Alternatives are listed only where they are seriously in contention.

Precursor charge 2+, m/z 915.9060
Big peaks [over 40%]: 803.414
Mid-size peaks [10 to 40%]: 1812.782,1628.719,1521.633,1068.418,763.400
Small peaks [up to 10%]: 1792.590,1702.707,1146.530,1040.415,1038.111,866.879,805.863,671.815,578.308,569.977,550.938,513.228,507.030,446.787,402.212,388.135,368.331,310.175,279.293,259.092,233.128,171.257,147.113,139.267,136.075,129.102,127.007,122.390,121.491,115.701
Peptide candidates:
1. MAPYQGPDAVPGALDYK with a calcium ion in place of two protons (+37.947 Da); the site is not settled (possible)
Labelled peaks:
1521.633	b15
1628.719	y15
1068.418	b10
763.400	y7
147.113	y1
129.102	y1-H2O
805.863	y15-H2O^2
1040.415	a10
310.175	y2
136.075	immonium Y

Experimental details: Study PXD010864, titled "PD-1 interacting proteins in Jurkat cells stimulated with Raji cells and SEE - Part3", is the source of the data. Biological source: Homo sapiens. Conditions of this sample: strain: Jurkat T cells with Raji B cells; material: cell lysate; extract: Strep-Tactin affinity purification of PD-1 complexes. Enzyme used for proteolysis: trypsin. The instrument used was Orbitrap Fusion Lumos. These are deconvoluted peaks, so an ion of higher charge, the precursor included, can appear at its 1+ m/z.